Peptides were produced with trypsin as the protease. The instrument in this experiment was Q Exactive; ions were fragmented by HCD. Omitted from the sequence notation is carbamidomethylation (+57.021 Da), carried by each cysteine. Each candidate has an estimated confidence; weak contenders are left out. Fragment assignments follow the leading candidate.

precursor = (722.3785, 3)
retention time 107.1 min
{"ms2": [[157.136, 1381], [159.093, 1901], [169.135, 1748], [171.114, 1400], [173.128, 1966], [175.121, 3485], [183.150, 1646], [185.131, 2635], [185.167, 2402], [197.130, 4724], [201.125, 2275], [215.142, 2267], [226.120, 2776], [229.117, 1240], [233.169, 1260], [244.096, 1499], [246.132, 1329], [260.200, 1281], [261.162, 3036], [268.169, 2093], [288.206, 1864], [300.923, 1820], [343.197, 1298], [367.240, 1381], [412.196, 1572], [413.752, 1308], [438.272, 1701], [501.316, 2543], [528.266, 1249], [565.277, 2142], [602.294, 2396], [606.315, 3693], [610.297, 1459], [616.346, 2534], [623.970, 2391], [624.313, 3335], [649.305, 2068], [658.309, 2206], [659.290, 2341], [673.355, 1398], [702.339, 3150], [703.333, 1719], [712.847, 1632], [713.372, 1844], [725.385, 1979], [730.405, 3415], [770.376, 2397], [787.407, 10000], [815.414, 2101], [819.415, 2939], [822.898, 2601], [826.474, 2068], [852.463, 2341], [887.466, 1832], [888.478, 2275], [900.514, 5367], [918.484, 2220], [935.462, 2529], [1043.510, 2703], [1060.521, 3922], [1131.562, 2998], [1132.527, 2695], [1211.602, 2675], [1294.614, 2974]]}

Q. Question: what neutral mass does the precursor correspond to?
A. The calculation (m/z − 1.00728) × 3 returns 2164.114 Da.

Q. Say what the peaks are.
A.
- 175.121: y1
- 565.277: y4
- 702.339: y5
- 815.414: y6
- 1211.602: y10
- 606.315: y10++
- 822.898: y15++
- 935.462: y17++
- 623.970: y17+++
- 197.130: b2
- 169.135: a2

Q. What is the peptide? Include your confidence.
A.
1. VPVPQFGGGDPADIIHDFQR	90%
Apparently also in the isolation window: LATVAPMSVYACLGNDAAAIR, charge 3, m/z 722.03; its peaks: b2 185.131, y2 288.206, y5 501.316, y6 616.346, y8 787.407, y10 1060.521, y11 1131.562